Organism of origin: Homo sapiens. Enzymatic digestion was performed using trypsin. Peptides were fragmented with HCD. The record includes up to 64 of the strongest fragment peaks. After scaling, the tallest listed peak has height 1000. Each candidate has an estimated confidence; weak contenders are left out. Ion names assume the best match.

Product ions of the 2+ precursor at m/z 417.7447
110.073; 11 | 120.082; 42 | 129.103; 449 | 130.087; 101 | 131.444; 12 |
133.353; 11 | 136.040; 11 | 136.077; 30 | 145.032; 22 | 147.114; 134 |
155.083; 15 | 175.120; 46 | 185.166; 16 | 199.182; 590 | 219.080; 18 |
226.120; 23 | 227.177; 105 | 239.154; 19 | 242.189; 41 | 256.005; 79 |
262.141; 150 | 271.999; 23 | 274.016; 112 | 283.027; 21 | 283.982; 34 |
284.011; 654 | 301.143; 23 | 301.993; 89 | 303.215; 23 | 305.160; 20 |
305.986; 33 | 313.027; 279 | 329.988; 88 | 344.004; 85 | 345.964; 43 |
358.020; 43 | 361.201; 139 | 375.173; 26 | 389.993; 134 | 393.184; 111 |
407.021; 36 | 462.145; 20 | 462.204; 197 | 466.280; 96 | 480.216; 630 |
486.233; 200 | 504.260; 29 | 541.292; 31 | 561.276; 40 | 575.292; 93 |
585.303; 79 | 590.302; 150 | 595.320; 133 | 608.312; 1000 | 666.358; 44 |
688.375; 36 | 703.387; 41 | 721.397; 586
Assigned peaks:
608.31  y5
480.22  y4
199.18  a2
721.40  y6
129.10  y1-H2O
462.20  y4-H2O
262.14  y2
590.30  y5-H2O
361.20  y6²⁺
147.11  y1
393.18  y3
227.18  b2
130.09  y1-NH3
703.39  y6-H2O
242.19  LK internal
688.38  b6
375.17  y3-H2O
219.08  SM internal
Interpretation: ILKSMDK
Estimated confidence: very high
Next best: none in contention
Formula: C36H67N9O11S
Calculated monoisotopic mass: 833.4681 Da
Precursor mass error: +8.1 ppm
Source protein: Mitochondrial adenyl nucleotide antiporter SLC25A25 (SLC25A25, Q6KCM7)
Position in protein: 122-128
Residues whose order the peaks leave open: none